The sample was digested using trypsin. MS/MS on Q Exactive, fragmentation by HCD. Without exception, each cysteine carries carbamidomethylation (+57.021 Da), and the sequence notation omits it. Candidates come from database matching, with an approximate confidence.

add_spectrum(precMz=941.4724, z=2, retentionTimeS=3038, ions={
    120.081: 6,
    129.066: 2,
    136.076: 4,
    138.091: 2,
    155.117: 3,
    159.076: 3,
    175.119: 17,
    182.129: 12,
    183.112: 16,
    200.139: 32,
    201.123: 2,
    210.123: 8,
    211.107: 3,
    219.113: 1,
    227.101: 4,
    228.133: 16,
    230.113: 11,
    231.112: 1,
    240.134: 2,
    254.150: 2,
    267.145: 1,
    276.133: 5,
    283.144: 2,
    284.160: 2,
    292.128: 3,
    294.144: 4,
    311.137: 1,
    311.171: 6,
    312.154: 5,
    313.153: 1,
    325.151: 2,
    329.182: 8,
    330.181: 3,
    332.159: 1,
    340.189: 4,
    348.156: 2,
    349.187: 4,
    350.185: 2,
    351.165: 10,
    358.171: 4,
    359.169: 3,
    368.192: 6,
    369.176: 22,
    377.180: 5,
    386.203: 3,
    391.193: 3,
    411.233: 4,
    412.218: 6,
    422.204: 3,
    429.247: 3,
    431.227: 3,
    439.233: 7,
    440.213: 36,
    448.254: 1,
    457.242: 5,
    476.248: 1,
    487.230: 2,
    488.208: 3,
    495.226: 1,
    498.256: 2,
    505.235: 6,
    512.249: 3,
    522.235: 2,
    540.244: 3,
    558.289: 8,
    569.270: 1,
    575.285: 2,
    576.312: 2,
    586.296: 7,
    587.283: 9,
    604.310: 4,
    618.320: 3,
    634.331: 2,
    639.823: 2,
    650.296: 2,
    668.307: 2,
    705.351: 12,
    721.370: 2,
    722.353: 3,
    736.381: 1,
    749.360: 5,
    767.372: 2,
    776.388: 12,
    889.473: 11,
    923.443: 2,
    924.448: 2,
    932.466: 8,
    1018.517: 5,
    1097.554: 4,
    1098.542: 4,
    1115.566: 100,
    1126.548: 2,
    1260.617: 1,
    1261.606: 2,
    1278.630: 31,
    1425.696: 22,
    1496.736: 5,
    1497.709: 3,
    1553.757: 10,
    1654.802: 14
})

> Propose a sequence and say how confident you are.
1. QVTGAFYPELASLNTDR - near certain, 99%

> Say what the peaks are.
175.119 y1, 391.193 y3, 505.235 y4, 618.320 y5, 705.351 y6, 776.388 y7, 889.473 y8, 1018.517 y9, 1115.566 y10, 558.289 y10++, 1278.630 y11, 639.823 y11++, 1425.696 y12, 1496.736 y13, 1553.757 y14, 1654.802 y15, 228.133 b2, 329.182 b3, 386.203 b4, 457.242 b5, 604.310 b6, 767.372 b7, 487.230 y4-H2O, 488.208 y4-NH3, 1097.554 y10-H2O, 1098.542 y10-NH3, 1260.617 y11-H2O, 1261.606 y11-NH3, 210.123 b2-H2O, 211.107 b2-NH3, 311.171 b3-H2O, 312.154 b3-NH3, 368.192 b4-H2O, 369.176 b4-NH3, 439.233 b5-H2O, 440.213 b5-NH3, 586.296 b6-H2O, 587.283 b6-NH3, 749.360 b7-H2O, 200.139 a2, 429.247 a5, 576.312 a6, 932.466 prec-H2O++, 129.066 internal GA, 159.076 internal TG, 183.112 internal VT-H2O, 201.123 internal VT, 219.113 internal AF, 227.101 internal PE, 230.113 internal TGA, 276.133 internal GAF, 283.144 internal FY-CO, 311.137 internal FY, 340.189 internal PEL, 377.180 internal TGAF, 498.256 internal PELAS, 120.081 imm(F), 136.076 imm(Y)

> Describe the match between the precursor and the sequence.
The theoretical m/z is 941.4707, which gives an error of +1.8 ppm.

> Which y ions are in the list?
y1, y3, y4, y5, y6, y7, y8, y9, y10, y11, y12, y13, y14 and y15.

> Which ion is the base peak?
The peak at m/z 1115.566 is assigned to y10, which represents the last 10 residues (PELASLNTDR), charge 1+.